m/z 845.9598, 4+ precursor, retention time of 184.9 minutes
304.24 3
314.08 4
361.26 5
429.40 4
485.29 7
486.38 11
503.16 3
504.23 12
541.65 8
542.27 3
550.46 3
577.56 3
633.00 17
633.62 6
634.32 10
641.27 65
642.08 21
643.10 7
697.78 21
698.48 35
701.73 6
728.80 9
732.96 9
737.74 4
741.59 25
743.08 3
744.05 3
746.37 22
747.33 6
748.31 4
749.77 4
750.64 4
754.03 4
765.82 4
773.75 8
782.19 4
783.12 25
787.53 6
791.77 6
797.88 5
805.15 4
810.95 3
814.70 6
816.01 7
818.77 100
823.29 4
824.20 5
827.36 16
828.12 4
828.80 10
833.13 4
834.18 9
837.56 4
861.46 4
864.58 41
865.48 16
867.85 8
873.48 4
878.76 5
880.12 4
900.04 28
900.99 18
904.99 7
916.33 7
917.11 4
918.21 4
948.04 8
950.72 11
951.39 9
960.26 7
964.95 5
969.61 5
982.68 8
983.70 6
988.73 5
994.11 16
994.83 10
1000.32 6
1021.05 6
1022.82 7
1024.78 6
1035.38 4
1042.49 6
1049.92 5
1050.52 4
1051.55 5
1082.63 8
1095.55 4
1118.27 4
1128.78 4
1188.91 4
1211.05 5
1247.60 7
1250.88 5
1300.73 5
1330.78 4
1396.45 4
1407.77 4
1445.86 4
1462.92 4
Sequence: [TMT6plex]-QLEQQLLQALSTAPGNLVESDAVIESLER [almost certain]
PTMs: a TMT 6/10/11-plex tag on the N-terminus
Formula: C143[13C]4H247N38[15N]O51
Calculated monoisotopic mass: 3379.8038 Da
Mass error: +1.9 ppm
Bonds covered: 14 of 28
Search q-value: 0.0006
Order not shown by the fragments: Q1-L6, Q8-A9, N16-V18, E19-D21, A22-V23, I24-E25, S26-L27, E28-R29
Ions assigned: 641.27 is b(9)++ | 864.58 is y(16)++ | 900.04 is y(17)++ | 741.59 is b(11)++ | 746.37 is y(6)+ | 827.36 is y(7)-H2O+ or b(13)++ | 994.11 is y(19)++ | 504.23 is y(4)+ | 486.38 is y(4)-H2O+ | 950.72 is y(18)++ | 951.39 is b(6)-H2O+ | 1082.63 is b(7)+ | 816.01 is y(15)++ | 916.33 is y(8)+ | 1247.60 is y(11)+ | 787.53 is y(14)++ | 747.33 is y(6)+ M+1 | 969.61 is b(6)+ | 1050.52 is y(20)++ | 304.24 is y(2)+

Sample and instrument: This one is from Paratrimastix pyriformis. The study maps the subcellular proteome of the free-living anaerobic flagellate Paratrimastix pyriformis, which has reduced mitochondria, using LOPIT. Differential centrifugation fractions were TMT-labelled, pooled into one multiplex and split into high-pH reversed-phase fractions, to assign proteins to organelles including those of one-carbon folate metabolism. Recorded for this sample: material: cells; tmt channels: differential centrifugation subcellular fractions (LOPIT). The peptides come from proteins digested with trypsin. Instrument: Orbitrap Fusion, CID. Fragment tolerance: 0.5 m/z.